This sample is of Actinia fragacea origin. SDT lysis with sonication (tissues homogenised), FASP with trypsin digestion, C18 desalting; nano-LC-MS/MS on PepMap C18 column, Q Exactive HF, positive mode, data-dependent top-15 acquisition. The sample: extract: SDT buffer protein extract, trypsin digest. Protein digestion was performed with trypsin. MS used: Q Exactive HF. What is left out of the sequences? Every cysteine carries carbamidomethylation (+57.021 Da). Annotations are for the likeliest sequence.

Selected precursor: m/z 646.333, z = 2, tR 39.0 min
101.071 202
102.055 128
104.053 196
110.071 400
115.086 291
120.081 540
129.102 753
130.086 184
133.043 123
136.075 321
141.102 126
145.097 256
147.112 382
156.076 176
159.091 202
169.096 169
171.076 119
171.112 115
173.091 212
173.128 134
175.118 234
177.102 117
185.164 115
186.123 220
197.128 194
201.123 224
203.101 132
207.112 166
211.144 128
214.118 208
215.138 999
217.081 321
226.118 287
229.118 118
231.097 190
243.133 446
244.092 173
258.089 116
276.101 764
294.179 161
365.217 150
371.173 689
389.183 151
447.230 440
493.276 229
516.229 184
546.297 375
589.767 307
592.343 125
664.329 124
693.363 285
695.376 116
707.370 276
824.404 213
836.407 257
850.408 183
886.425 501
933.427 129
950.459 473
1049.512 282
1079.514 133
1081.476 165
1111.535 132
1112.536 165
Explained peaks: {"147.112": "y(1)", "294.179": "y(2)", "365.217": "y(3)", "493.276": "y(4)", "592.343": "y(5)", "707.370": "y(6)", "836.407": "y(7)", "950.459": "y(8)", "1049.512": "y(9)", "243.133": "b(2)", "129.102": "y(1)-H2O", "130.086": "y(1)-NH3", "933.427": "y(8)-NH3", "102.055": "a(1)", "215.138": "a(2)", "101.071": "immonium Q", "120.081": "immonium F"}
Peptide: EIVNEDVQAFK
Probability: 0.99
PTMs: none; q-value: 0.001; Protein match: Endothelin-converting enzyme 1-like (LOC116299028, A0A6P8ICM8); Position in protein: 418-428; Measured neutral mass: 1290.651 Da